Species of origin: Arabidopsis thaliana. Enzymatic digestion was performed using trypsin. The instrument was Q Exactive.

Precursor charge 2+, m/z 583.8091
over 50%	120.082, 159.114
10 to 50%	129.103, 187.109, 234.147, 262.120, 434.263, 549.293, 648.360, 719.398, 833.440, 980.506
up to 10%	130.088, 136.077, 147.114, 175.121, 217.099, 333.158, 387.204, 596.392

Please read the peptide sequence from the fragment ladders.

The precursor ion at m/z 583.8091 carries charge 2+, so its neutral mass is 1165.604 Da.

For the y series, read from the C-terminus and start from water plus a proton (19.018):
y1 147.114: +128.096 = K
y2 234.147: +87.033 = S
y4 434.263: +200.116 = possibly L/I + S, or T + V (order not shown)
y5 549.293: +115.030 = D
y6 648.360: +99.067 = V
y7 719.398: +71.038 = A
y8 833.440: +114.042 = N
y9 980.506: +147.066 = F
Last y ion to MH+: 186.10 = possibly S + V (order not shown)

So far the sequence reads [186.10 Da]FNAVD[200.116 Da]SK, with masses in place of the unread parts.

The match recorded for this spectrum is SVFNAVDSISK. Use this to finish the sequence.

Gap 186.10 -> SV (186.100)
Gap 200.116 -> SI (200.116)
Whole peptide: calculated 1165.598 Da, measured 1165.604.

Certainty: 99%
Identified fragments: {"y1": 147.114, "y2": 234.147, "y4": 434.263, "y5": 549.293, "y6": 648.360, "y7": 719.398, "y8": 833.440, "y9": 980.506, "b2": 187.109, "y1-H2O": 129.103, "y1-NH3": 130.088, "a2": 159.114, "int. FN": 262.120, "int. FNA": 333.158, "immonium F": 120.082}